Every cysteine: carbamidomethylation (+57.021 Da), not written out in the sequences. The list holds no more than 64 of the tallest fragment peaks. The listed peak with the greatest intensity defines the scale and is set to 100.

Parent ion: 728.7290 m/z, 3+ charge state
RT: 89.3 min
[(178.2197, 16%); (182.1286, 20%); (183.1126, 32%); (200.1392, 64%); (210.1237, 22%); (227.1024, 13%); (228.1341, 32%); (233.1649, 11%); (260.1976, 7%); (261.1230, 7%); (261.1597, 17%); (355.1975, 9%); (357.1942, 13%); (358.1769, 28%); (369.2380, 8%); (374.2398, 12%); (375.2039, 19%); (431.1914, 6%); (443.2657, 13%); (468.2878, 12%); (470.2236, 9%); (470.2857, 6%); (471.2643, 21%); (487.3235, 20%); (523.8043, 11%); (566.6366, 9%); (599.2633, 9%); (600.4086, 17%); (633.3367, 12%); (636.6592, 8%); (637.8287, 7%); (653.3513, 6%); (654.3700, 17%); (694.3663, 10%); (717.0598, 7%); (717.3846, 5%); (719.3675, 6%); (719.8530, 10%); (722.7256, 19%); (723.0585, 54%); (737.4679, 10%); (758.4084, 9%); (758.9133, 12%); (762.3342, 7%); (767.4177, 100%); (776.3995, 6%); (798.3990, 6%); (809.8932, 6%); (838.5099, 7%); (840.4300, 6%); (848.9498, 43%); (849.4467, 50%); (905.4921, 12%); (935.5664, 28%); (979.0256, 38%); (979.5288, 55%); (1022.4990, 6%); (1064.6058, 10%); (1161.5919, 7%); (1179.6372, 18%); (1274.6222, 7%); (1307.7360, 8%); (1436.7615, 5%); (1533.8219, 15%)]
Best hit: QVFLYPEKDEPTHILNIK, probability 99%
Modified residues: none | Chemical formula: C102H158N24O29 | Calculated monoisotopic mass: 2183.1627 Da | Precursor error: +1.2 ppm | Backbone bonds with an ion: 14 of 17 | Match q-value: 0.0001 | Measured neutral mass: 2183.165 Da | Order not fixed by the main ion series: Q1-V2, P6-E7, I17-K18
Assignments: a2 (200.14); b2-H2O (210.12); int. PE (227.10); b2 (228.13); int. FL-CO (233.16); y2 (260.20); int. YP (261.12); int. FL (261.16); int. PEK (355.20); b3-H2O (357.19); b3-NH3 (358.18); y6(2+) (369.24); y3 (374.24); b3 (375.20); y8(2+) (468.29); int. PEKD (470.22); b4-NH3 (471.26); y4 (487.32); y9-H2O(2+) (523.80); int. PEKDE (599.26); y5 (600.41); b5-H2O (633.34); y11(2+) (654.37); p-H2O(3+) (722.73); p-NH3(3+) (723.06); y6 (737.47); y13-H2O(2+) (758.41); y13-H2O(2+) iso1 (758.91); y13(2+) (767.42); y7 (838.51); b14-H2O(2+) (840.43); y14(2+) (848.95); y14(2+) iso1 (849.45); y15(2+) (905.49); y8 (935.57); y16(2+) (979.03); y16(2+) iso1 (979.53); y9 (1064.61); y10 (1179.64); y11 (1307.74); y13 (1533.82)

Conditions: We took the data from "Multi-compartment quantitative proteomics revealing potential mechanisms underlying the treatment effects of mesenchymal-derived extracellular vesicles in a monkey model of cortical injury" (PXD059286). The sample material stems from Macaca mulatta. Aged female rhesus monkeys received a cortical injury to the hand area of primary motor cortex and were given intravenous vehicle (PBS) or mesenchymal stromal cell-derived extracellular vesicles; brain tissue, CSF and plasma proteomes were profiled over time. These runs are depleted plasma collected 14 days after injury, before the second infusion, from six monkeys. High Select depletion of abundant plasma proteins, detergent-cocktail extraction, precipitation and on-pellet trypsin digestion (SEPOD); nano-LC on 65 cm CSH C18 column, 180 min gradient, Orbitrap Fusion Lumos DDA, 240k MS1, HCD MS2 in Orbitrap. Recorded for this sample: material: depleted plasma; health: cortical injury of primary motor cortex; time: 14 days after injury (before second infusion). Enzyme: trypsin. Mass spectrometer Orbitrap Fusion Lumos, fragmentation HCD.